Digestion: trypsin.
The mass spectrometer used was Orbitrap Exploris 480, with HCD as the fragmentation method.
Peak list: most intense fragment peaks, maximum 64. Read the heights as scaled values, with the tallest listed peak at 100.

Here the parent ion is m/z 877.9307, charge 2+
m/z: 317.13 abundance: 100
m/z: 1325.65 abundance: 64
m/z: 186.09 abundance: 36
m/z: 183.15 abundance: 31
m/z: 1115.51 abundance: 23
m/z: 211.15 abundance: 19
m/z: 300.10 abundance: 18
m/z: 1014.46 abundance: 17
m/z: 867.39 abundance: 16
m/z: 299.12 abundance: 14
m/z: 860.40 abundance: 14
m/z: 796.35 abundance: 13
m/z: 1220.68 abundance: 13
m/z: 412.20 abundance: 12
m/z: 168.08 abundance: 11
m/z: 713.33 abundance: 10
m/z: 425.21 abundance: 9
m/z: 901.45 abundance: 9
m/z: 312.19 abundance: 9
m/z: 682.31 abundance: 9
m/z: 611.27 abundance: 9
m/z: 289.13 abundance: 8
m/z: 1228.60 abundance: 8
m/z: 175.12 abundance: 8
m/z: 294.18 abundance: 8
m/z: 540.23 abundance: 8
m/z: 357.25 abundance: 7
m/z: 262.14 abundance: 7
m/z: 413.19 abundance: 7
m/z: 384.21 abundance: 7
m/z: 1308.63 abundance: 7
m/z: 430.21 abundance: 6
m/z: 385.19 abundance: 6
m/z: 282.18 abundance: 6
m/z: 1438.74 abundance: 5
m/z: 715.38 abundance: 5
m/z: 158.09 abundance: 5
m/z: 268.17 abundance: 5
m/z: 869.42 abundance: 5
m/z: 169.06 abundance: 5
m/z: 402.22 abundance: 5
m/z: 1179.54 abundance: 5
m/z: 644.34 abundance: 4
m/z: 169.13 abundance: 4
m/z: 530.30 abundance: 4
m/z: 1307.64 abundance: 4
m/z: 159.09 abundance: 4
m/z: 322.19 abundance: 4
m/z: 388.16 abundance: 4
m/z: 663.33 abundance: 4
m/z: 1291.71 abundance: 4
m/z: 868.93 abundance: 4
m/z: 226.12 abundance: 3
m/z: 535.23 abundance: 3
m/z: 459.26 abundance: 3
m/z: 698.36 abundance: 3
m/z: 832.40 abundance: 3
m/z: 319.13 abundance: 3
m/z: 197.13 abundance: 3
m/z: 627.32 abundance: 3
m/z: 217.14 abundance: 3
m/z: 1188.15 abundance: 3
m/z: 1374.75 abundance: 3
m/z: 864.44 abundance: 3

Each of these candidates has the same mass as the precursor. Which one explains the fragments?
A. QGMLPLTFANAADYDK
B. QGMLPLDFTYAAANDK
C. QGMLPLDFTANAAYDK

Candidate A. Matched b and y ions: 16 for A, 10 for B and 10 for C.

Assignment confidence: 0.99
Matched peaks:
158.09,a2
168.08,b2-H2O
169.06,b2-NH3
183.15,int. LP-CO
186.09,b2
211.15,int. LP
262.14,y2
289.13,a3
294.18,int. PLT-H2O
299.12,b3-H2O
300.10,b3-NH3
312.19,int. PLT
317.13,b3
402.22,a4
412.20,b4-H2O
413.19,b4-NH3
425.21,y3
430.21,b4
459.26,int. PLTF
530.30,int. PLTFA
540.23,y4
611.27,y5
644.34,int. PLTFAN
663.33,y12^2
682.31,y6
796.35,y7
867.39,y8
869.42,precursor-NH3^2
1014.46,y9
1115.51,y10
1228.60,y11
1307.64,y12-H2O
1308.63,y12-NH3
1325.65,y12
1438.74,y13